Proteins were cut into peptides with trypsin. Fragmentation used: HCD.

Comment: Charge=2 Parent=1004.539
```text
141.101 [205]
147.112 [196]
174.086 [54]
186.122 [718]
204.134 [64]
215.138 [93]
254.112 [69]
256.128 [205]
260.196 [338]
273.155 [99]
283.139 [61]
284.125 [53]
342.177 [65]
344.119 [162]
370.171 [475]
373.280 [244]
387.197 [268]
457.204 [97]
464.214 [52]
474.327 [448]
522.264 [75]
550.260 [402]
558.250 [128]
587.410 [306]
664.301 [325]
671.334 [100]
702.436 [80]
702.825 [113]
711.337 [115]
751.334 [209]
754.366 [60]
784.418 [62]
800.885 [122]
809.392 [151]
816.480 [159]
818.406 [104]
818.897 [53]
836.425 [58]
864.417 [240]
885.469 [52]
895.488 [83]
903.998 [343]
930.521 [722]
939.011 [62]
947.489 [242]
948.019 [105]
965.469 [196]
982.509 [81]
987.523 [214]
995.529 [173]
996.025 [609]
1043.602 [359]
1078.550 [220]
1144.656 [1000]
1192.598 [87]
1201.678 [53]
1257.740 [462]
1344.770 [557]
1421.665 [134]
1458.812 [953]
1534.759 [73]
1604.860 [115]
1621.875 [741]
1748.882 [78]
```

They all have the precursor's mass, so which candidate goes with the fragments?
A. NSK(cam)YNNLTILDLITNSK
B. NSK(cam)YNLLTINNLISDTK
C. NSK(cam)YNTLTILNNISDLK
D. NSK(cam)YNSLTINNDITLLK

D, that is, NSK(cam)YNSLTINNDITLLK. Matches (b and y ions) = 8 for A, 8 for B, 10 for C and 28 for D.

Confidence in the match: probable
Explained peaks:
- 147.112: y1 +K
- 260.196: y2 +L
- 373.280: y3 +L
- 474.327: y4 +T
- 587.410: y5 +I
- 702.436: y6 +D
- 816.480: y7 +N
- 930.521: y8 +N
- 1043.602: y9 +I
- 1144.656: y10 +T
- 1257.740: y11 +L
- 1344.770: y12 +S
- 1458.812: y13 +N
- 1621.875: y14 +Y
- 903.998: y15^2 +K(cam)
- 387.197: b3 +NSK(cam)
- 550.260: b4 +Y
- 664.301: b5 +N
- 751.334: b6 +S
- 864.417: b7 +L
- 965.469: b8 +T
- 1078.550: b9 +I
- 1192.598: b10 +N
- 1421.665: b12 +ND
- 711.337: b12^2
- 1534.759: b13 +I
- 818.406: b14^2 +T
- 1748.882: b15 +L
- 1604.860: y14-NH3
- 895.488: y15-NH3^2
- 939.011: y16-NH3^2
- 370.171: b3-NH3
- 702.825: b12-NH3^2
- 809.392: b14-H2O^2
- 174.086: a2
- 522.264: a4
- 836.425: a7
- 995.529: precursor-H2O^2
- 996.025: precursor-NH3^2
- 215.138: LT internal
- 273.155: SK(cam) internal
- 342.177: INN internal
- 344.119: NND internal
- 457.204: INND internal